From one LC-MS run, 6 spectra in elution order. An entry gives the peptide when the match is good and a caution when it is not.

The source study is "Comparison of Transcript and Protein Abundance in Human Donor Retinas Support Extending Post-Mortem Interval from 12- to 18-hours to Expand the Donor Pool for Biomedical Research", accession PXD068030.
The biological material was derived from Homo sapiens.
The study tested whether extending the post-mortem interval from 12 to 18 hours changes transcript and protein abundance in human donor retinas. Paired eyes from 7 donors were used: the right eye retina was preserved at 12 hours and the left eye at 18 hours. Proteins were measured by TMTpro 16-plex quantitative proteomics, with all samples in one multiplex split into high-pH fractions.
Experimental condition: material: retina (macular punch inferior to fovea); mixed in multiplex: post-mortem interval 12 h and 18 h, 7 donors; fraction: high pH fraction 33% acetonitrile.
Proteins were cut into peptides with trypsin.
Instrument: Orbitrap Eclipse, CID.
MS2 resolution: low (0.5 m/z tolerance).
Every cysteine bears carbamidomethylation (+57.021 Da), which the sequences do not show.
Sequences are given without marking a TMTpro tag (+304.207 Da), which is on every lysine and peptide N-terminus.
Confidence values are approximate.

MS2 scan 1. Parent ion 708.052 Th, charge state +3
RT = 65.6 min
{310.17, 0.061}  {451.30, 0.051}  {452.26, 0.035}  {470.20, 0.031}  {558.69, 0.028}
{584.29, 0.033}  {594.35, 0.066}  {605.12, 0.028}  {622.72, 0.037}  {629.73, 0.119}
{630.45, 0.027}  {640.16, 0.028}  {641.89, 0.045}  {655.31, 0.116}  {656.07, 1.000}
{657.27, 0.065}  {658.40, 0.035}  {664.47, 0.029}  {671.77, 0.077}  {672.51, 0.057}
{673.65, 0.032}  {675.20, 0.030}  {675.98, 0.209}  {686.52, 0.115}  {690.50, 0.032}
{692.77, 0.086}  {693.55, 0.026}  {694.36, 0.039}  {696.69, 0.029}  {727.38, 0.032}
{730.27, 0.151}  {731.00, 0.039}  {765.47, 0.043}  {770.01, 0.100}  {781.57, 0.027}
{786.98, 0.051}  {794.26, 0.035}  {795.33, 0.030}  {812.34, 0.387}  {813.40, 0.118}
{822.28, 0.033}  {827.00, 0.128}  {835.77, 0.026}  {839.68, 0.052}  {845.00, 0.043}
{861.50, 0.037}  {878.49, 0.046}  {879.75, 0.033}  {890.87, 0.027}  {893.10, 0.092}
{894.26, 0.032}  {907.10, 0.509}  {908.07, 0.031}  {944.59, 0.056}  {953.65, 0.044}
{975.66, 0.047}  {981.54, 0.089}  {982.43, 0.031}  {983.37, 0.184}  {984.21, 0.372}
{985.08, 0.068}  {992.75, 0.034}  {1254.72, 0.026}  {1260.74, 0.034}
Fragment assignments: 310.17 = y3 +PGH; 470.20 = y4 +C; 584.29 = y5 +N; 812.34 = y7 +PM; 845.00 = y12^2; 694.36 = b3 +ELF; 765.47 = b4 +A; 878.49 = b5 +L; 656.07 = b6^2 +K; 770.01 = b8^2 +PM; 827.00 = b9^2 +N; 907.10 = b10^2 +C; 984.21 = b12^2 +PG; 813.40 = y7 M+1
Shortlist:
- ELFALKPMNCPGH	99%
Formula: C83[13C]14H154N20[15N]4O24S2 | Monoisotopic mass: 2121.1360 Da | Share of listed intensity explained: 51% | Backbone bonds with an ion: 9 of 12 | From protein: Threonine--tRNA ligase 1, cytoplasmic (TARS1, P26639) | Stretches of unproven order: L2-F3, P7-M8, P11-G12

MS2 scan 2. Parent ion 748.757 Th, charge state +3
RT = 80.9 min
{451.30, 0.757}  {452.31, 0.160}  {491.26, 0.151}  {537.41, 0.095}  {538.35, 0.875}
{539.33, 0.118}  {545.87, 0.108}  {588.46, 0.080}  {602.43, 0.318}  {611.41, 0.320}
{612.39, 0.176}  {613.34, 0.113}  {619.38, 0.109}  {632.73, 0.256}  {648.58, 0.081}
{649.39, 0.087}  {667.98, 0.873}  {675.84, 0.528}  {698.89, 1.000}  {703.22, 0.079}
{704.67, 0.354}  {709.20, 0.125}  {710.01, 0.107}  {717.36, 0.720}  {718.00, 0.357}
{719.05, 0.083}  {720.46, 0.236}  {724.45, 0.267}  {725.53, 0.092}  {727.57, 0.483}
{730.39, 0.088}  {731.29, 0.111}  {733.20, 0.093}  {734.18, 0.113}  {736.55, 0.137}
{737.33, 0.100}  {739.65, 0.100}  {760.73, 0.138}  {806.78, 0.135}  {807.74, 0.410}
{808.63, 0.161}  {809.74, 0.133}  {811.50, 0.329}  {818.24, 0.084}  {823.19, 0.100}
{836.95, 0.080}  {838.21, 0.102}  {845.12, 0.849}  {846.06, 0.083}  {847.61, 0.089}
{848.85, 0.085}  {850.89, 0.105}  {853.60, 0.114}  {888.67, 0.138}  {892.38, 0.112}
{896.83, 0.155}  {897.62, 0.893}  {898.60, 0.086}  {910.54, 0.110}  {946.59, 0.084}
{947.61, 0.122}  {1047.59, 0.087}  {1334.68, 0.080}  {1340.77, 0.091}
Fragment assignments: 451.30 = y1 +K; 538.35 = y2 +S; 724.45 = y3 +W; 811.50 = y4 +S; 910.54 = y5 +V; 704.67 = y10^2; 611.41 = b9^2; 1334.68 = b10 +I; 667.98 = b10^2; 717.36 = b11^2 +V; 897.62 = b14^2 +SWS; 545.87 = b8-18^2; 602.43 = b9-18^2; 845.12 = b13-18^2; 888.67 = b14-18^2; 452.31 = y1 M+1; 539.33 = y2 M+1; 725.53 = y3 M+1
Shortlist:
- LVN(deam)GM(ox)GQSLIVSWSK	95%
Formula: C88[13C]14H168N20[15N]4O29S | Monoisotopic mass: 2243.2481 Da | Share of listed intensity explained: 50% | Backbone bonds with an ion: 7 of 14 | From protein: Exportin-T (XPOT, O43592) | Stretches of unproven order: L1-M5, G6-L9

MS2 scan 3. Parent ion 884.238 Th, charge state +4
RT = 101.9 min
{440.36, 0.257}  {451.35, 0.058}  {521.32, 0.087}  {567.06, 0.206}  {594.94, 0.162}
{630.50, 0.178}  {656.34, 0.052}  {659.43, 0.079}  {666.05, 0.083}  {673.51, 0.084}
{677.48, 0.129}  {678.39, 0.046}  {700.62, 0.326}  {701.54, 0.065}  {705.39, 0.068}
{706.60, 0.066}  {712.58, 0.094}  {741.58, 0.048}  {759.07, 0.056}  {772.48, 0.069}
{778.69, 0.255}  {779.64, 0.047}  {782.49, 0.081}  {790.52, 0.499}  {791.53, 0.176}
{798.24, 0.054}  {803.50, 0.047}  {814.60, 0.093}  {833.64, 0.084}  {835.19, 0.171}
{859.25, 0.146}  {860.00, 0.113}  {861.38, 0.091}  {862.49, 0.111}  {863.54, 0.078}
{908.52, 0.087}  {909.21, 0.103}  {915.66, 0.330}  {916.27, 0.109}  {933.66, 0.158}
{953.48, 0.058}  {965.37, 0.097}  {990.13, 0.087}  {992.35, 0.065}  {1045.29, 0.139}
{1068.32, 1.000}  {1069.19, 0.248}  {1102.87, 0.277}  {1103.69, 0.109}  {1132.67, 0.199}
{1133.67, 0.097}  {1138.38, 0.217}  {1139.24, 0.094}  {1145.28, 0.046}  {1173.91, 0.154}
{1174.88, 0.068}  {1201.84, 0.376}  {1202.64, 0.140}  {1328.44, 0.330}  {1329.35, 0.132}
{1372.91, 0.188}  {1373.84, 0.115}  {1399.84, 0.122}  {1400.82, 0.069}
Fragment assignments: 782.49 = y6; 440.36 = y7^2 +P; 1132.67 = y10 +PGV; 567.06 = y10^2; 1399.84 = y13 +PGL; 700.62 = y13^2; 778.69 = y14^2 +R; 835.19 = y15^2 +L; 908.52 = y16^2 +F; 965.37 = y17^2 +L; 1045.29 = y18^2 +C; 1102.87 = y19^2 +D; 1138.38 = y20^2 +A; 1173.91 = y21^2 +A; 1372.91 = y25^2; 915.66 = y25^3; 953.48 = y26^3 +L; 677.48 = b4; 790.52 = b5 +L; 933.66 = b15^2; 990.13 = b16^2 +L; 1068.32 = b17^2 +R; 1145.28 = b19^2 +PG; 1201.84 = b20^2 +L; 1328.44 = b23^2 +PGV; 521.32 = y4-17; 862.49 = y7-17; 659.43 = b4-18; 772.48 = b5-18; 678.39 = b4 M+1; 791.53 = b5 M+1; 863.54 = y7-17 M+1; 1133.67 = y10 M+1; 1400.82 = y13 M+1
Shortlist:
- ASLTLPDDAAADCLFLRPGLPGVPPFLLHR	99%
Formula: C156[13C]7H258N40[15N]2O43S | Monoisotopic mass: 3532.9189 Da | Share of listed intensity explained: 70% | Backbone bonds with an ion: 15 of 29 | From protein: Putative hydrolase DDAH2 (DDAH2, O95865) | Stretches of unproven order: A1-T4, P6-A9, P18-G19, P21-V23, P25-R30

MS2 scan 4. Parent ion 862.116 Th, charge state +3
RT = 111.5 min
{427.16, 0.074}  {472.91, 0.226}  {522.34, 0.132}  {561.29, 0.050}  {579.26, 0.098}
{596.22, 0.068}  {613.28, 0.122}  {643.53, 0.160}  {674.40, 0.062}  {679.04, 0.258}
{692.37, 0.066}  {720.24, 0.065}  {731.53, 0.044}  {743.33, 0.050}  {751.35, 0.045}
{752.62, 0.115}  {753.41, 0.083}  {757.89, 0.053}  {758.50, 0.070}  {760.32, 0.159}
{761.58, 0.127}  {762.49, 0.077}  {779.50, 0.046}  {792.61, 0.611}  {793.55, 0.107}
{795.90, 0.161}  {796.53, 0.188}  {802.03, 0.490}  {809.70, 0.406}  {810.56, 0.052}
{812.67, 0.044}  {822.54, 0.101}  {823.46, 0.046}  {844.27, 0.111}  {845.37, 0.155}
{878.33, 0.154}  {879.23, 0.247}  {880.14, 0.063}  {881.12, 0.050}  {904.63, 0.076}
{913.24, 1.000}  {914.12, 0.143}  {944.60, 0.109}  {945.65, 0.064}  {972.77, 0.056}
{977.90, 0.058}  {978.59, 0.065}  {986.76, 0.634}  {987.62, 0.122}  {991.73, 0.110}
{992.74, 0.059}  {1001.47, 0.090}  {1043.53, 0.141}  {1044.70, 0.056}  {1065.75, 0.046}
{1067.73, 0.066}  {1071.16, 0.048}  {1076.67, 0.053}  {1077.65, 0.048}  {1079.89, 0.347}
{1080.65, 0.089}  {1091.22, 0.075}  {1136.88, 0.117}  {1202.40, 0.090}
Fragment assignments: 427.16 = y3 +NMY; 613.28 = y4 +W; 760.32 = y5 +F; 1001.47 = y7 +QL; 561.29 = b2 +QQ; 674.40 = b3 +I; 731.53 = b4 +G; 845.37 = b5 +N; 944.60 = b6 +V; 472.91 = b6^2; 1043.53 = b7 +V; 643.53 = b9^2 +NQ; 679.04 = b10^2 +A; 792.61 = b12^2 +NL; 913.24 = b14^2 +QL; 986.76 = b15^2 +F; 1079.89 = b16^2 +W; 1136.88 = b17^2 +N; 1202.40 = b18^2 +M; 596.22 = y4-17; 743.33 = y5-17; 945.65 = b6 M+1; 1044.70 = b7 M+1
Shortlist:
- QQIGNVVNQANLQLFWNMY	90%
Formula: C111[13C]7H179N29[15N]2O32S | Monoisotopic mass: 2583.3229 Da | Share of listed intensity explained: 52% | Backbone bonds with an ion: 14 of 18 | From protein: Protein NDRG4 (NDRG4, Q9ULP0) | Stretches of unproven order: Q1-Q2, N8-Q9, N11-L12, Q13-L14

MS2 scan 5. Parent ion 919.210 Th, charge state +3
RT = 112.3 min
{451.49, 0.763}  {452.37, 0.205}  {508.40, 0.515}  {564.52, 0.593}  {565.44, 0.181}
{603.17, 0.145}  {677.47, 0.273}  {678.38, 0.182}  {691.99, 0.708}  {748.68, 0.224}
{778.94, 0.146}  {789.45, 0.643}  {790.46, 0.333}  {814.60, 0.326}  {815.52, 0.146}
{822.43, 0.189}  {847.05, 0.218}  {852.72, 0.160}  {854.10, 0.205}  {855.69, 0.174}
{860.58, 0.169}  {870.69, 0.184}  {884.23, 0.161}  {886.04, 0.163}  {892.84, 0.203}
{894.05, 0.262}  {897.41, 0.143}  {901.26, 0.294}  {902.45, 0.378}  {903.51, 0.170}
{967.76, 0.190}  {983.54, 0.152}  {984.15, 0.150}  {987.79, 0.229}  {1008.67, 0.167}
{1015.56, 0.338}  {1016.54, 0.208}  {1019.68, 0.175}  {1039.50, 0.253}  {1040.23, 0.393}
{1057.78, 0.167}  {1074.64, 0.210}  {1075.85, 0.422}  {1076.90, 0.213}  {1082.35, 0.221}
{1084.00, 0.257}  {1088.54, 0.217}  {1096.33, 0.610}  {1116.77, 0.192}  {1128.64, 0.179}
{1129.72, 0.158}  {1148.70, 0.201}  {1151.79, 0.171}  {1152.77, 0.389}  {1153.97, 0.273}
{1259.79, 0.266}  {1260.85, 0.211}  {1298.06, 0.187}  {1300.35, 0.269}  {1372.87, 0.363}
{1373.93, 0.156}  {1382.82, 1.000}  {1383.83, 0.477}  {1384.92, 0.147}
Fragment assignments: 451.49 = y1 +K; 564.52 = y2 +I; 677.47 = y3 +L; 814.60 = y4 +H; 1382.82 = y9; 691.99 = y9^2; 748.68 = y10^2 +I; 870.69 = y12^2 +LM; 983.54 = y14^2 +LL; 789.45 = b5; 902.45 = b6 +L; 1015.56 = b7 +L; 1128.64 = b8 +L; 1259.79 = b9 +M; 1372.87 = b10 +I; 1039.50 = b16^2; 1096.33 = b17^2 +L; 1152.77 = b18^2 +I; 452.37 = y1 M+1; 565.44 = y2 M+1; 790.46 = b5 M+1; 815.52 = y4 M+1; 903.51 = b6 M+1; 1016.54 = b7 M+1; 1129.72 = b8 M+1; 1260.85 = b9 M+1; 1373.93 = b10 M+1; 1383.83 = y9 M+1
Shortlist:
- NLAADLLLMIPDNELHLIK as its M+1 isotope	99%
Formula: C113[13C]14H214N26[15N]4O34S | Monoisotopic mass: 2753.6011 Da | Share of listed intensity explained: 56% | Backbone bonds with an ion: 10 of 18 | From protein: WD repeat-containing protein 17 (WDR17, Q8IZU2) | Stretches of unproven order: N1-D5, P11-L15

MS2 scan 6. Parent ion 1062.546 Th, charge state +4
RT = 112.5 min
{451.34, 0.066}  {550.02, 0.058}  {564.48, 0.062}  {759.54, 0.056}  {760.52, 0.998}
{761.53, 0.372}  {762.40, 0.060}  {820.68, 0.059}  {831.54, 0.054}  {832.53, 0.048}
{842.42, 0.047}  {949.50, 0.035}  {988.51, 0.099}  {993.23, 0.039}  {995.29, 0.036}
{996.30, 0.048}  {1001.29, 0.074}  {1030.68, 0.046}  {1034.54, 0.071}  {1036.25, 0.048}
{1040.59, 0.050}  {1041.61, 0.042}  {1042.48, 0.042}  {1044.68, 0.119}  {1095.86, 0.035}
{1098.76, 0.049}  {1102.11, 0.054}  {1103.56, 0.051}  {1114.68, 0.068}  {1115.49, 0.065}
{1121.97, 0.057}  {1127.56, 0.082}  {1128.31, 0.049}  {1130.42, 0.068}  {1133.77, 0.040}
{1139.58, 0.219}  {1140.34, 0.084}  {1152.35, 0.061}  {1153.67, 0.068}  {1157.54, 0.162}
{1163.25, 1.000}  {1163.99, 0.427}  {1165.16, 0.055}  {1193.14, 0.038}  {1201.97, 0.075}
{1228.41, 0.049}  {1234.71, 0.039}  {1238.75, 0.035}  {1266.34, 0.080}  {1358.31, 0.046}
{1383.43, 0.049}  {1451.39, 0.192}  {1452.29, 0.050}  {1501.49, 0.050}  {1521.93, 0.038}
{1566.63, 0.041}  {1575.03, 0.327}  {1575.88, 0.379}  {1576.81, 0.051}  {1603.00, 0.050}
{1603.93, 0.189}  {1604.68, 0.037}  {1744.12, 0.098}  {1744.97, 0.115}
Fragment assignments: 451.34 = y1 +K; 564.48 = y2 +I; 760.52 = y4 +PV; 831.54 = y5 +A; 1098.76 = y8 +GPL; 550.02 = y8^2; 1603.93 = y25^2; 842.42 = b4; 1040.59 = b6 +PT; 1153.67 = b7 +L; 1501.49 = b22^2; 1575.03 = b23^2 +F; 1744.12 = b27^2; 988.51 = y23-18^3 or y23-17^3; 761.53 = y4 M+1
Shortlist:
- NFFEPTLLCNVTQDM(ox)LCTHEETFGPLAPVIK as its M+1 isotope	75%
- NFFEPTLLCN(deam)VTQDM(ox)LCTHEETFGPLAPVIK	10%
- something else	15%
Deamidation and a 13C precursor both add about 1 Da.
From protein: Succinate-semialdehyde dehydrogenase, mitochondrial (ALDH5A1, P51649)